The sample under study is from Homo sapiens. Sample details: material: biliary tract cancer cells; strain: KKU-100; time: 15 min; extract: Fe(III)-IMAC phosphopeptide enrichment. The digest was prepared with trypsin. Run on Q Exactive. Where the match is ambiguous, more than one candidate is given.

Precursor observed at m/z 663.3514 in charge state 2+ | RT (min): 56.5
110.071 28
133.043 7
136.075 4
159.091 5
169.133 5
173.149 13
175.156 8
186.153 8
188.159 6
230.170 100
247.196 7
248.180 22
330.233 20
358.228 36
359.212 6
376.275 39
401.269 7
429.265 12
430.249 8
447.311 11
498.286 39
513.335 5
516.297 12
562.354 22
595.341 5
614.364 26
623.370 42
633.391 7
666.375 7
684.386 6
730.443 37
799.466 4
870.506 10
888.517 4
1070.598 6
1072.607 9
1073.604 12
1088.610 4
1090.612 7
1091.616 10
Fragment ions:
159.09 → imm W
230.17 → cleaved tag
330.23 → a1
358.23 → b1
376.28 → y1
401.27 → a2
429.27 → b2
498.29 → b3-H3PO4
562.35 → y2
595.34 → b4-H3PO4
614.36 → parent-H3PO4++
633.39 → y3
666.38 → b5-H3PO4
730.44 → y4
799.47 → y5-H3PO4
870.51 → y6-H3PO4
Top hit: (+229.16)-QAS(+79.97)PAWK(+229.16)
Estimated confidence: high
Elemental formula: C52[13C]8H95N12[15N]2O17P; Monoisotopic mass: 1324.6946 Da; Intensity explained: 60%; Protein match: Male-enhanced antigen 1 (MEA1, Q16626); Stretches of unproven order: none